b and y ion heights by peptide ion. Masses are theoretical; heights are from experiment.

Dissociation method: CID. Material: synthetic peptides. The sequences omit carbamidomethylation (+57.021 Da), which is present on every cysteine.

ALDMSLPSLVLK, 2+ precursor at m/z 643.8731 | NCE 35
185.13 <2> [b2] | 260.20 <7> [y2] | 300.16 <16> [b3] | 328.72 <1> [y6++] |
359.27 <3> [y3] | 385.26 <1> [y7++] | 431.20 <6> [b4] | 472.35 <2> [y4] |
494.30 <1> [y9++] | 518.23 <15> [b5] | 551.81 <3> [y10++] | 559.38 <2> [y5] |
608.35 <1> [y11++] | 631.31 <40> [b6] | 656.43 <100> [y6] | 728.36 <1> [b7] |
769.52 <30> [y7] | 815.40 <1> [b8] | 856.55 <43> [y8] | 928.48 <2> [b9] |
987.59 <13> [y9] | 1027.55 <10> [b10] | 1102.62 <29> [y10] | 1140.63 <4> [b11] |
1215.70 <1> [y11]

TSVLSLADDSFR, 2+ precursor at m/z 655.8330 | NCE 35
189.09 <1> [b2] | 288.16 <10> [b3] | 322.19 <7> [y2] | 355.66 <2> [y6++] |
401.24 <13> [b4] | 409.22 <9> [y3] | 412.20 <1> [y7++] | 455.72 <1> [y8++] |
488.27 <7> [b5] | 512.26 <3> [y9++] | 524.25 <16> [y4] | 561.79 <14> [y10++] |
601.36 <22> [b6] | 605.31 <4> [y11++] | 639.27 <57> [y5] | 672.39 <7> [b7] |
710.31 <100> [y6] | 787.42 <8> [b8] | 823.39 <39> [y7] | 902.45 <5> [b9] |
910.43 <78> [y8] | 989.48 <7> [b10] | 1023.51 <31> [y9] | 1122.58 <7> [y10] |
1136.55 <2> [b11] | 1209.61 <1> [y11]

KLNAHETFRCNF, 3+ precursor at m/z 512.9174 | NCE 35
166.09 <8> [y1] | 178.62 <1> [b3++] | 214.14 <1> [b4++] | 242.19 <1> [b2] |
280.13 <1> [y2] | 282.67 <13> [b5++] | 298.63 <1> [y4++] | 347.19 <22> [b6++] |
356.23 <1> [b3] | 372.17 <1> [y5++] | 397.71 <17> [b7++] | 422.69 <4> [y6++] |
427.27 <4> [b4] | 440.16 <6> [y3] | 471.25 <6> [b8++] | 487.21 <8> [y7++] |
549.30 <6> [b9++] | 555.74 <14> [y8++] | 564.33 <28> [b5] | 591.26 <6> [y9++] |
596.26 <10> [y4] | 629.31 <5> [b10++] | 648.28 <28> [y10++] | 686.33 <100> [b11++] |
693.37 <4> [b6] | 704.82 <79> [y11++] | 743.33 <24> [y5] | 794.42 <1> [b7] |
844.38 <37> [y6] | 941.48 <1> [b8] | 973.42 <15> [y7] | 1097.59 <1> [b9] |
1110.48 <1> [y8] | 1181.52 <1> [y9] | 1295.56 <1> [y10]

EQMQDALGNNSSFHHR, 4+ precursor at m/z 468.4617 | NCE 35
150.42 <1> [y3+++] | 175.12 <1> [y1] | 199.44 <1> [y4+++] | 225.12 <1> [y3++] |
228.45 <1> [y5+++] | 257.46 <1> [y6+++] | 258.11 <1> [b2] | 295.48 <1> [y7+++] |
312.18 <1> [y2] | 333.49 <1> [y8+++] | 342.17 <1> [y5++] | 352.50 <16> [y9+++] |
385.69 <13> [y6++] | 389.15 <1> [b3] | 390.19 <32> [y10+++] | 413.87 <5> [y11+++] |
442.71 <4> [y7++] | 449.24 <2> [y3] | 452.21 <4> [y12+++] | 494.90 <5> [y13+++] |
499.73 <13> [y8++] | 517.21 <2> [b4] | 528.24 <100> [y9++] | 538.58 <9> [y14+++] |
566.24 <1> [b15+++] | 581.27 <1> [y15+++] | 584.78 <79> [y10++] | 596.31 <1> [y4] |
620.30 <3> [y11++] | 632.23 <13> [b5] | 703.27 <27> [b6] | 770.37 <1> [y6] |
780.33 <1> [b14++] | 807.37 <1> [y14++] | 816.36 <1> [b7] | 848.86 <1> [b15++] |
871.39 <1> [y15++] | 873.38 <1> [b8] | 884.41 <1> [y7] | 987.42 <1> [b9] |
1055.48 <1> [y9]

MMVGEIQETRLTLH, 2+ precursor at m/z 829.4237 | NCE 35
263.09 <6> [b2] | 269.16 <10> [y2] | 362.16 <4> [b3] | 370.21 <6> [y3] |
419.18 <3> [b4] | 435.25 <1> [y7++] | 483.29 <10> [y4] | 499.27 <3> [y8++] |
548.22 <10> [b5] | 555.82 <7> [y9++] | 588.28 <6> [b10++] | 620.34 <9> [y10++] |
639.39 <27> [y5] | 644.82 <4> [b11++] | 648.85 <42> [y11++] | 661.30 <9> [b6] |
695.35 <12> [b12++] | 698.38 <66> [y12++] | 740.44 <35> [y6] | 751.89 <7> [b13++] |
763.90 <12> [y13++] | 789.36 <12> [b7] | 869.48 <29> [y7] | 918.41 <8> [b8] |
997.54 <57> [y8] | 1019.45 <3> [b9] | 1110.63 <39> [y9] | 1175.55 <17> [b10] |
1239.67 <5> [y10] | 1288.64 <19> [b11] | 1296.69 <25> [y11] | 1389.69 <35> [b12] |
1395.76 <8> [y12] | 1502.77 <100> [b13] | 1526.80 <1> [y13]

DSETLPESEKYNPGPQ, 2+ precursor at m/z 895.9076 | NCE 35
301.15 <1> [y3] | 332.11 <1> [b3] | 398.20 <22> [y4] | 433.16 <2> [b4] |
510.24 <6> [y9++] | 512.25 <3> [y5] | 546.24 <11> [b5] | 558.76 <1> [b10++] |
623.29 <8> [y11++] | 640.29 <1> [b11++] | 643.29 <1> [b6] | 675.31 <1> [y6] |
679.83 <5> [y12++] | 697.31 <1> [b12++] | 730.36 <2> [y13++] | 745.84 <1> [b13++] |
772.34 <1> [b7] | 774.35 <1> [b14++] | 794.88 <1> [y14++] | 803.40 <6> [y7] |
822.87 <2> [b15++] | 838.39 <1> [y15++] | 859.37 <1> [b8] | 932.45 <3> [y8] |
988.41 <2> [b9] | 1019.48 <5> [y9] | 1116.51 <1> [b10] | 1148.52 <1> [y10] |
1245.57 <100> [y11] | 1279.57 <6> [b11] | 1358.66 <3> [y12] | 1393.61 <34> [b12] |
1459.71 <1> [y13] | 1490.66 <1> [b13] | 1547.69 <6> [b14] | 1644.74 <1> [b15]

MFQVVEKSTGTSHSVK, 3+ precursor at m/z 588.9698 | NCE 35
235.64 <1> [y4++] | 246.18 <2> [y2] | 279.12 <9> [b2] | 279.16 <9> [y5++] |
333.21 <3> [y3] | 358.19 <3> [y7++] | 407.17 <13> [b3] | 408.71 <5> [y8++] |
452.23 <5> [y9++] | 470.27 <4> [y4] | 475.24 <3> [b8++] | 506.24 <11> [b4] |
516.28 <15> [y10++] | 525.77 <5> [b9++] | 554.28 <4> [b10++] | 557.30 <15> [y5] |
605.31 <4> [b5] | 630.33 <29> [y12++] | 648.32 <2> [b12++] | 658.35 <6> [y6] |
679.87 <62> [y13++] | 715.37 <19> [y7] | 734.35 <30> [b6] | 743.90 <100> [y14++] |
760.36 <2> [b14++] | 809.90 <6> [b15++] | 816.42 <4> [y8] | 817.43 <52> [y15++] |
862.45 <4> [b7] | 903.45 <5> [y9] | 949.48 <2> [b8] | 1031.55 <2> [y10] |
1050.53 <1> [b9] | 1107.55 <1> [b10] | 1160.59 <1> [y11] | 1259.66 <1> [y12]

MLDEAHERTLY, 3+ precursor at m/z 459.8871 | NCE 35
182.08 <2> [y1] | 245.13 <7> [b2] | 295.17 <1> [y2] | 341.18 <1> [y5++] |
349.15 <1> [b6++] | 360.16 <1> [b3] | 396.21 <1> [y3] | 409.71 <1> [y6++] |
413.67 <2> [b7++] | 445.23 <7> [y7++] | 489.20 <1> [b4] | 491.72 <1> [b8++] |
509.75 <3> [y8++] | 542.25 <1> [b9++] | 552.31 <1> [y4] | 560.24 <1> [b5] |
567.26 <96> [y9++] | 598.79 <3> [b10++] | 623.81 <100> [y10++] | 681.36 <2> [y5] |
697.30 <1> [b6] | 818.42 <1> [y6] | 826.34 <1> [b7] | 889.45 <1> [y7] |
1133.52 <1> [y9]

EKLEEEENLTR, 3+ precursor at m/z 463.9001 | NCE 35
138.59 <1> [y2++] | 175.12 <11> [y1] | 186.12 <1> [b3++] | 195.13 <7> [y3++] |
252.15 <19> [y4++] | 258.14 <3> [b2] | 276.17 <100> [y2] | 315.16 <1> [b5++] |
316.67 <16> [y5++] | 379.68 <3> [b6++] | 381.19 <18> [y6++] | 389.25 <60> [y3] |
444.20 <15> [b7++] | 445.71 <35> [y7++] | 500.27 <5> [b4] | 501.22 <14> [b8++] |
503.29 <86> [y4] | 510.24 <7> [y8++] | 557.77 <20> [b9++] | 566.78 <18> [y9++] |
608.29 <5> [b10++] | 629.31 <4> [b5] | 632.34 <22> [y5] | 758.36 <4> [b6] |
761.38 <4> [y6] | 887.40 <4> [b7] | 1001.44 <2> [b8]

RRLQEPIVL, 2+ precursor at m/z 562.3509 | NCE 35
231.17 <11> [y2] | 277.68 <6> [b4++] | 313.21 <5> [b2] | 342.20 <44> [b5++] |
344.25 <1> [y3] | 390.73 <22> [b6++] | 426.29 <5> [b3] | 441.31 <24> [y4] |
447.27 <89> [b7++] | 484.30 <1> [y8++] | 496.80 <100> [b8++] | 554.35 <15> [b4] |
570.35 <1> [y5] | 683.39 <36> [b5] | 698.41 <1> [y6] | 780.45 <1> [b6] |
811.49 <1> [y7] | 893.53 <6> [b7] | 967.59 <2> [y8] | 992.60 <1> [b8]

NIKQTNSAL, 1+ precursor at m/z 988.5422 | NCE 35
356.23 <6> [b3] | 404.21 <1> [y4] | 484.29 <50> [b4] | 505.26 <4> [y5] |
585.34 <12> [b5] | 633.32 <28> [y6] | 699.38 <40> [b6] | 761.42 <100> [y7] |
786.41 <25> [b7] | 857.45 <91> [b8] | 874.50 <14> [y8]

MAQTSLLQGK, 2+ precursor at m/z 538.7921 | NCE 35
203.08 <14> [b2] | 204.13 <25> [y2] | 323.20 <2> [y6++] | 331.14 <28> [b3] |
332.19 <39> [y3] | 432.19 <32> [b4] | 437.75 <74> [y8++] | 445.28 <54> [y4] |
473.27 <20> [y9++] | 519.22 <21> [b5] | 558.36 <36> [y5] | 632.31 <21> [b6] |
645.39 <58> [y6] | 745.39 <22> [b7] | 746.44 <100> [y7] | 873.45 <31> [b8] |
874.50 <59> [y8] | 930.47 <14> [b9] | 945.54 <16> [y9]

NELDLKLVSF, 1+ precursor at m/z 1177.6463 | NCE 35
357.18 <3> [b3] | 472.20 <15> [b4] | 585.29 <22> [b5] | 593.37 <6> [y5] |
706.45 <8> [y6] | 713.38 <9> [b6] | 821.48 <4> [y7] | 826.47 <48> [b7] |
925.54 <100> [b8] | 934.56 <5> [y8] | 1012.57 <35> [b9] | 1063.60 <1> [y9]